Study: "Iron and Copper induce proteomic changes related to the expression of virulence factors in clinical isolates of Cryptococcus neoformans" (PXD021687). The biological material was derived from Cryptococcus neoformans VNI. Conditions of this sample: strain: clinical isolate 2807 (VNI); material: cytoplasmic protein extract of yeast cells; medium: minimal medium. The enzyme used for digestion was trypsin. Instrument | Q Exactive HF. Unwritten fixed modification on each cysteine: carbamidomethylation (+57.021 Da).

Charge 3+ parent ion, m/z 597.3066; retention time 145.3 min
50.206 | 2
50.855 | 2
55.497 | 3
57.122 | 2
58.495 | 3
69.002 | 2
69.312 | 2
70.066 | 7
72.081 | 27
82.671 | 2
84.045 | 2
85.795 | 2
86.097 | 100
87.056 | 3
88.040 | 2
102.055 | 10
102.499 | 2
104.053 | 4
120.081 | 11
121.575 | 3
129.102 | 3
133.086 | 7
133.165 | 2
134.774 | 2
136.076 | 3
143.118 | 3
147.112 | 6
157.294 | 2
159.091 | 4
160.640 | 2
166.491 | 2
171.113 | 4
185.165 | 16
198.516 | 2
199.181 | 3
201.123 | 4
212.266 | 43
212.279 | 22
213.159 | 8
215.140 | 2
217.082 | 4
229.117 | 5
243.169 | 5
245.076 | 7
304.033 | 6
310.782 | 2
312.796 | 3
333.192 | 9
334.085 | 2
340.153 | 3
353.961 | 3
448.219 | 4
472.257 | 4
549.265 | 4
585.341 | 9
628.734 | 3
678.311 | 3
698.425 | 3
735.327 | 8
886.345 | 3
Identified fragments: 147.112: y1+ +K; 333.192: y2+ +W; 448.219: y3+ +D; 549.265: y4+ +T; 678.311: y5+ +E; 735.327: y6+ +G; 213.159: b2+ +VL; 585.341: b6+; 698.425: b7+ +L; 129.102: y1-H2O+; 185.165: a2+; 143.118: int LG-CO; 171.113: int LG; 201.123: int LD-CO; 217.082: int TD; 229.117: int LD; 245.076: int DE; 72.081: imm. V; 84.045: imm. E-H2O; 86.097: imm. L/I; 88.040: imm. D; 102.055: imm. E; 104.053: imm. M; 159.091: imm. W
Peptide matches:
#1 VLGIMALLDEGETDWK (0.99)
PTMs: none
Formula: C80H128N18O26S
Precursor error: +0.7 ppm
Share of listed intensity explained: 59%
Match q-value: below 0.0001
Protein match: Inorganic pyrophosphatase (CNAG_02545, J9VM09)
Protein positions: 162-177
Species: Cryptococcus neoformans
Order not fixed by the main ion series: V1-L2, G3-A6, L8-E10